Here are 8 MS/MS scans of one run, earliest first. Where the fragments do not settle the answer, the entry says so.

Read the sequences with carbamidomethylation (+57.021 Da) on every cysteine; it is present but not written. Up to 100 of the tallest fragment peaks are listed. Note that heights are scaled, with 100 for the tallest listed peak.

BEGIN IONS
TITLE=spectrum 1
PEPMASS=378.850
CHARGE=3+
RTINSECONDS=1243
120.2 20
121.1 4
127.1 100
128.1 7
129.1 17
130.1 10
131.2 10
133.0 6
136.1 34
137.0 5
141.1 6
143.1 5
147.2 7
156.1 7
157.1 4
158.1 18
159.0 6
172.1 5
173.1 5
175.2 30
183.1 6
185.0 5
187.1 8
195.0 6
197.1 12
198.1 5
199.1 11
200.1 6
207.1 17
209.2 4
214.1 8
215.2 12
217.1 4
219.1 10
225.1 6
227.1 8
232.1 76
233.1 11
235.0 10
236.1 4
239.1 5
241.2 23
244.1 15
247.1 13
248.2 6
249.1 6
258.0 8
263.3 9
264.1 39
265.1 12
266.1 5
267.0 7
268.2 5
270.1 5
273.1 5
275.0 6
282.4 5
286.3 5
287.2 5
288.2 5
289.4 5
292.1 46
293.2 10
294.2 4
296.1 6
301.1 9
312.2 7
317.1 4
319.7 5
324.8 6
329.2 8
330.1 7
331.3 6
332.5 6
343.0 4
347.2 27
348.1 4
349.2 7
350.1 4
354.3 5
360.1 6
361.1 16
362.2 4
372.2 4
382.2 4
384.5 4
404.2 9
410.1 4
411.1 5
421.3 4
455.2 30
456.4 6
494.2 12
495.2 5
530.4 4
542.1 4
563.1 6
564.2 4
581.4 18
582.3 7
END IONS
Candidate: not identified

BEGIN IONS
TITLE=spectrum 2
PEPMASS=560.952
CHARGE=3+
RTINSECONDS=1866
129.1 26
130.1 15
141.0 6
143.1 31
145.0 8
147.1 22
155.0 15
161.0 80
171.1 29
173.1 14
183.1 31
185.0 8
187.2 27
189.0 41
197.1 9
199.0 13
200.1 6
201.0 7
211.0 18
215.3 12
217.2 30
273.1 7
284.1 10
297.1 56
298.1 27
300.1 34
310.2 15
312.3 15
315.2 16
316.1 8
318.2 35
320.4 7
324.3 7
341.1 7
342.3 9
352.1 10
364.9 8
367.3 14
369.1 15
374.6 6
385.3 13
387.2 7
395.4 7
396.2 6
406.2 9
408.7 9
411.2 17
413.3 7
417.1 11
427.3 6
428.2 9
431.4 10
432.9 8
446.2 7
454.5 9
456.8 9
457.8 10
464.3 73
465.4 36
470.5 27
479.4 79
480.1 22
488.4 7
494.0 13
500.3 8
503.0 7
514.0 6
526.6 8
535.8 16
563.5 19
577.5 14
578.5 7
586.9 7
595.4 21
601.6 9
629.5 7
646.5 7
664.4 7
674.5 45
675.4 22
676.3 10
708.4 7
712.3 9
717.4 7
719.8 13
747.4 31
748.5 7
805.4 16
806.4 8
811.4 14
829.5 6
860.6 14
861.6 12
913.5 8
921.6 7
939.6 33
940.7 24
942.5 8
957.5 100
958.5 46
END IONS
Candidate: no reliable match

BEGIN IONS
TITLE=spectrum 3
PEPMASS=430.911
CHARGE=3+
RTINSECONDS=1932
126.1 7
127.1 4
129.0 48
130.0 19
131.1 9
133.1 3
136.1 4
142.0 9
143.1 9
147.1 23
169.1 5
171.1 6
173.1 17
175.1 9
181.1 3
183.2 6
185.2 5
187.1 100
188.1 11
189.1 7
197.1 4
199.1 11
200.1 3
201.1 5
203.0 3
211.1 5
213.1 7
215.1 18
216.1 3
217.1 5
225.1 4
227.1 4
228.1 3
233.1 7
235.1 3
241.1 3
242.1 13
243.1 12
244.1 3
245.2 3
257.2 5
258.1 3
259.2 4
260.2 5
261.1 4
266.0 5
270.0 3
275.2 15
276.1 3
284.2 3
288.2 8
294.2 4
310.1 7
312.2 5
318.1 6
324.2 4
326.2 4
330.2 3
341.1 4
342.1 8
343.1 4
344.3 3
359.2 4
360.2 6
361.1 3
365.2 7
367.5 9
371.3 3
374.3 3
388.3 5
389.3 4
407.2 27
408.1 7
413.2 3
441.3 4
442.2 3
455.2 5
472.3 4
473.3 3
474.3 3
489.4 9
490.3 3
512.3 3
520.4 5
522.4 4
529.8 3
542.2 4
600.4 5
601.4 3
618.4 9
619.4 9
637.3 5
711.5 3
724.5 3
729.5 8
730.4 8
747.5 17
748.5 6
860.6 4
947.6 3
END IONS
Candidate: TIESLEETLKK
Reliability: near certain, 99%
Chemical formula: C56H99N13O21
Monoisotopic mass: 1289.7078 Da
Protein match: Prostaglandin reductase 1 (PTGR1, Q29073)
Annotated peaks: 187.1 [a(2)], 129.0 [y(1)-H2O], 147.1 [y(1)], 215.1 [b(2)], 747.5 [y(6)], 275.2 [y(2)], 489.4 [y(4)], 618.4 [y(5)], 748.5 [y(6) 13C], 388.3 [y(3)], 197.1 [b(2)-H2O], 860.6 [y(7)], 326.2 [b(3)-H2O], 947.6 [y(8)], 413.2 [b(4)-H2O], 490.3 [y(4) 13C], 474.3 [y(8)²⁺], 374.3 [y(6)²⁺]

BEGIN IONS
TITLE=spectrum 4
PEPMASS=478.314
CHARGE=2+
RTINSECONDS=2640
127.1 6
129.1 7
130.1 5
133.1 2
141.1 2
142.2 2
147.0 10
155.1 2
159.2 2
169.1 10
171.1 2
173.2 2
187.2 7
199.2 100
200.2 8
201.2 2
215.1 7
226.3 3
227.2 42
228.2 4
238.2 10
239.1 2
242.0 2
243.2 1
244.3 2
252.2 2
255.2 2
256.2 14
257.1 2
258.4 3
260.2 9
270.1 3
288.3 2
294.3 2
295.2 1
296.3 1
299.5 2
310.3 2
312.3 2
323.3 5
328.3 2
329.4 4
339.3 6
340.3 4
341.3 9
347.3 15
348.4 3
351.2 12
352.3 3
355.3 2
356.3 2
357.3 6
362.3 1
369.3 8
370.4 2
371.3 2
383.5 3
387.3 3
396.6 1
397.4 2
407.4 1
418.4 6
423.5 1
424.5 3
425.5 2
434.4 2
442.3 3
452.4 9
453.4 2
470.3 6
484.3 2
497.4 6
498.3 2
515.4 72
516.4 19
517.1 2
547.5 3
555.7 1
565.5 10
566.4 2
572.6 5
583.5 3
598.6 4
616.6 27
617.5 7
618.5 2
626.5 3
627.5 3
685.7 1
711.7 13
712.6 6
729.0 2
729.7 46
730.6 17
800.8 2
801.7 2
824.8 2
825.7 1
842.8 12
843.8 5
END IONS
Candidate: LLLTPASIK
Reliability: near certain, 99%
Chemical formula: C45H82N10O12
Monoisotopic mass: 954.6114 Da
Annotated peaks: 199.2 [a(2)], 515.4 [y(5)], 729.7 [y(7)], 227.2 [b(2)], 616.6 [y(6)], 516.4 [y(5) 13C], 730.6 [y(7) 13C], 347.3 [y(3)], 711.7 [y(7)-H2O], 842.8 [y(8)], 147.0 [y(1)], 260.2 [y(2)], 617.5 [y(6) 13C], 418.4 [y(4)], 497.4 [y(5)-H2O], 843.8 [y(8) 13C], 329.4 [y(3)-H2O], 498.3 [y(5)-H2O 13C]

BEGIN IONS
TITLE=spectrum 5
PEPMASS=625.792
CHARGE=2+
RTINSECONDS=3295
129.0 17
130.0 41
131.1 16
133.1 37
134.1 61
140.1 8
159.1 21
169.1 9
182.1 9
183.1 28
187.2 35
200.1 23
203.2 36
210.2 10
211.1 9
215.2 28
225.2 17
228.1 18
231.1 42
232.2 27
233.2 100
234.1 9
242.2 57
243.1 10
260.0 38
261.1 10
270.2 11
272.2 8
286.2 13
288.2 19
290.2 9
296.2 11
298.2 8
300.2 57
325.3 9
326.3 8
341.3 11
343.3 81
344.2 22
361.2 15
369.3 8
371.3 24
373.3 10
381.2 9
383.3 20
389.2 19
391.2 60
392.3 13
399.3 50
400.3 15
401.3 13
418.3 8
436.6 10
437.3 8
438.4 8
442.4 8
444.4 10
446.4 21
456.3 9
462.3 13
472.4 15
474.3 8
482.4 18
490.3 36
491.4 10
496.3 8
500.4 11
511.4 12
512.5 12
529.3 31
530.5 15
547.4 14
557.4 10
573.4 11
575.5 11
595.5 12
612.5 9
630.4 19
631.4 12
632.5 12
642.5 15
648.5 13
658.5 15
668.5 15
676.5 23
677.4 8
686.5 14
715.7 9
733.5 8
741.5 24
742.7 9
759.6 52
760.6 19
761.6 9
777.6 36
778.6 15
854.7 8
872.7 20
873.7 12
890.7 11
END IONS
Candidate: unknown

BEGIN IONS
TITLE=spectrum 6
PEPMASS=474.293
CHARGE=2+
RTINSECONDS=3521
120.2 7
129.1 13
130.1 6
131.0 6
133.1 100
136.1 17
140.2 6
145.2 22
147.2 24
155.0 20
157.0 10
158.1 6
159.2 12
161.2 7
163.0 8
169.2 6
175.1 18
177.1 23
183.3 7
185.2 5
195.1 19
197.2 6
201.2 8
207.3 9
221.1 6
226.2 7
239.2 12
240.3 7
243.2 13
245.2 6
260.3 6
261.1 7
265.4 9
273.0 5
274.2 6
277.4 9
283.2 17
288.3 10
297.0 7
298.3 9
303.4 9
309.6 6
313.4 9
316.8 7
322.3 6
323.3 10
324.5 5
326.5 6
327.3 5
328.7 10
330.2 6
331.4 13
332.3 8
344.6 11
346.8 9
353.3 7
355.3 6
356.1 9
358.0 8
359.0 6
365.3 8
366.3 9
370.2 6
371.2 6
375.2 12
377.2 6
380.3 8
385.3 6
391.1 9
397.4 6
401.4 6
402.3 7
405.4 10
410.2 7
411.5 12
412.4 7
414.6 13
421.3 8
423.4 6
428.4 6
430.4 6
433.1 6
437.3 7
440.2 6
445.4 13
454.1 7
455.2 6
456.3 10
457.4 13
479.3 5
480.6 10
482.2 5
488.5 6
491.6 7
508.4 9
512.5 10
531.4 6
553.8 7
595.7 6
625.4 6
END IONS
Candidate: no reliable match

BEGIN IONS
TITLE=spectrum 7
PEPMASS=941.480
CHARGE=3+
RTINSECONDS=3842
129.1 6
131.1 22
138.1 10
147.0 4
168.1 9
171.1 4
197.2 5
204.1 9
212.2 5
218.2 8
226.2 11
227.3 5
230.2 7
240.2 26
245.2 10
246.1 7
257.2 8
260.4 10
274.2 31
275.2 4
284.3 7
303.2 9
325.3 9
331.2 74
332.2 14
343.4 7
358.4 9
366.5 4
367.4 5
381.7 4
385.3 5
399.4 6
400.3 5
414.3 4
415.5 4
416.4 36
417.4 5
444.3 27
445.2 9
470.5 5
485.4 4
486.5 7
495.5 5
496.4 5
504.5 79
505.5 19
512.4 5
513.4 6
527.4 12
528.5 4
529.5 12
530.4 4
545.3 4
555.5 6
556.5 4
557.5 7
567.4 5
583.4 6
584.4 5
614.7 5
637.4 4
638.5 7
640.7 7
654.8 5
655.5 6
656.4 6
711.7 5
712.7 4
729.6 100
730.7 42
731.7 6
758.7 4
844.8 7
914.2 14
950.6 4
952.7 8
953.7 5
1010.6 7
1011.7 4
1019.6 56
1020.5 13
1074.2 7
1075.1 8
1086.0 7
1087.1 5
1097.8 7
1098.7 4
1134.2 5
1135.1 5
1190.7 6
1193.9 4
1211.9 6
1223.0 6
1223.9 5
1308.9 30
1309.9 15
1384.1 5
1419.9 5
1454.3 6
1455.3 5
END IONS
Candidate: LCGILTQPNGPFAACHGALDPQPFLK
Reliability: very likely, 90%
Chemical formula: C127H196N34O35S2
Monoisotopic mass: 2821.4044 Da
Protein match: Fc gamma binding protein (FCGBP, A0A8D1ZJ65)
Annotated peaks: 729.6 [y(6)], 504.5 [y(4)], 331.2 [b(3)], 730.7 [y(6) 13C], 274.2 [b(2)], 444.3 [b(4)], 505.5 [y(4) 13C], 529.5 [a(5)], 260.4 [y(2)], 445.2 [b(4) 13C], 303.2 [a(3)], 557.5 [b(5)]

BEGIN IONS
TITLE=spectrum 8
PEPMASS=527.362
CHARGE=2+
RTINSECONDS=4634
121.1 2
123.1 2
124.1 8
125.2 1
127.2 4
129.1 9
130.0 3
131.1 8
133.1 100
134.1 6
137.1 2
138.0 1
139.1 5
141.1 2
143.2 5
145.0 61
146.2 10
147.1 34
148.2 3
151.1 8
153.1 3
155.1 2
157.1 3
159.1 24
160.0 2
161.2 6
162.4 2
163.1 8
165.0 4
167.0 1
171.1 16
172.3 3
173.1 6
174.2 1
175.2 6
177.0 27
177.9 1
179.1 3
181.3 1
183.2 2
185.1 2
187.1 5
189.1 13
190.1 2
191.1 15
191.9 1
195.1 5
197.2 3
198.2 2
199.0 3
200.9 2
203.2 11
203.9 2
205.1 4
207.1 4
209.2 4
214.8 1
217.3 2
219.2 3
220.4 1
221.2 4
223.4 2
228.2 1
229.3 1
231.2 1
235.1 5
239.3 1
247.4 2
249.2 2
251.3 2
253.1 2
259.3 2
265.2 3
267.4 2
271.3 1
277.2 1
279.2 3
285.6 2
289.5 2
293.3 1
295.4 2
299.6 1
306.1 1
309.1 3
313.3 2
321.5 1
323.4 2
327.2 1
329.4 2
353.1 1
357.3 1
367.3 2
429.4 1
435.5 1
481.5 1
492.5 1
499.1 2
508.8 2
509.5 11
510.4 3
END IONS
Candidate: not identified

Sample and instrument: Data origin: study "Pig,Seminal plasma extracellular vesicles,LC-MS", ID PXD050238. The sample material stems from Sus scrofa domesticus. Proteomics of seminal plasma extracellular vesicles from boars with extremely high or low sperm motility, to find protein biomarkers related to sperm motility. Twelve boars were studied, six per motility group. The sample: strain: Yorkshire; material: seminal plasma extracellular vesicles; extract: ultracentrifugation-isolated vesicles, urea lysis, FASP trypsin digest. Protease used: trypsin. Spectra were acquired by HCD fragmentation; the instrument was Orbitrap Fusion. Low-resolution MS/MS; allow 0.5 m/z on fragment masses.